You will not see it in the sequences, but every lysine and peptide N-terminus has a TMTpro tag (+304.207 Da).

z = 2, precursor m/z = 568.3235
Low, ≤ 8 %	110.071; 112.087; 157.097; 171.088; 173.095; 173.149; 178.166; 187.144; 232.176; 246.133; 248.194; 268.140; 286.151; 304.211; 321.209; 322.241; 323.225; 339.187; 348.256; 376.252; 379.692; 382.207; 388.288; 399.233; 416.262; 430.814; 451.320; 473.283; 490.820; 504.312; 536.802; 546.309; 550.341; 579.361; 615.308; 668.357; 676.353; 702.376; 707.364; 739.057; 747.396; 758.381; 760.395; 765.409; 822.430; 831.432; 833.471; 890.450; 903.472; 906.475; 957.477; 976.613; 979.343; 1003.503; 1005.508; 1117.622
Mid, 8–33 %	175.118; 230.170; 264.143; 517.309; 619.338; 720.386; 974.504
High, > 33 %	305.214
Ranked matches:
1. AQDTLQR 0.99
PTMs: only the fixed ones
Molecular formula: C41[13C]7H83N13[15N]2O16
Calculated mass: 1134.6318 Da
Mass error: +0.6 ppm
Matched intensity: 61%
Cleavages seen: 6 of 6
Source protein: CCAAT/enhancer-binding protein gamma (Cebpg, P53568)
Location: 87-93
Observed mass: 1134.632 Da
Order not fixed by the main ion series: none
Fragment matches:
- cleaved tag, 305.214
- y4, 517.309
- b3, 619.338
- y1, 175.118
- b4, 720.386
- y2-NH3, 286.151
- b5, 833.471
- b1, 376.252
- y3, 416.262
- y6, 760.395
- a1, 348.256
- b4-H2O, 702.376
- b2, 504.312
- y3-NH3, 399.233
- y5-NH3, 615.308
- Imm-R-NH3, 112.087

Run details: Organism: Mus musculus. Sample conditions: strain: C57BL/6J; genotype: wild type; mixed in run: ages 6, 15, 24 and 30 months. The peptides come from proteins digested with trypsin. Acquired on Orbitrap Fusion Lumos.